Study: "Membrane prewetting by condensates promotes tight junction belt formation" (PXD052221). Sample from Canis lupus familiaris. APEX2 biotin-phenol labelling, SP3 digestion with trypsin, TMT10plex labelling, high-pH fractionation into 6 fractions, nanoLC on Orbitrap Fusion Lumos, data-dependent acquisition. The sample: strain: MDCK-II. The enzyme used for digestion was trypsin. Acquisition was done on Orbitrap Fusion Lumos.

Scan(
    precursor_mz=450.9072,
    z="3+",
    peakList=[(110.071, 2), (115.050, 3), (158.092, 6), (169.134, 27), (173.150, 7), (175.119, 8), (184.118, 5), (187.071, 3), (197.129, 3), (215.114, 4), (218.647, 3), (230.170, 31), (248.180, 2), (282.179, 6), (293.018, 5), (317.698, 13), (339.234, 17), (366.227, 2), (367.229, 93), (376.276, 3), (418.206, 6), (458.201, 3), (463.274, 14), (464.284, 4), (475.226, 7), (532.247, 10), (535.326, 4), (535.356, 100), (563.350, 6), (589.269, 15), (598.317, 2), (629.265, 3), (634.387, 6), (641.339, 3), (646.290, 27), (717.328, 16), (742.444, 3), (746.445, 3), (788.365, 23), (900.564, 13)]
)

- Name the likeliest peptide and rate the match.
  [+229.1629]-HPVAAGGGGGEGR (0.99)

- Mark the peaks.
  y1 = 175.119; y4 = 418.206; y5 = 475.226; y6 = 532.247; y7 = 589.269; y8 = 646.290; y9 = 717.328; y10 = 788.365; b1 = 367.229; b1^2 = 184.118; b2 = 464.284; b3 = 563.350; b3^2 = 282.179; b4 = 634.387; b4^2 = 317.698; y1-NH3 = 158.092; y2-NH3 = 215.114; y5-NH3 = 458.201; y8-NH3 = 629.265; a1 = 339.234; a3 = 535.356; int. GG = 115.050; int. PV-CO = 169.134; int. GE = 187.071; int. PV = 197.129; imm(H) = 110.071; whole tag = 230.170

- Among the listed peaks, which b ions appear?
  b1, b2, b3 and b4.

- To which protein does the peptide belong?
  La ribonucleoprotein 1, translational regulator (LARP1, A0A8P0SM48), residues 1044 to 1056 (other genes whose proteins hold it: 3).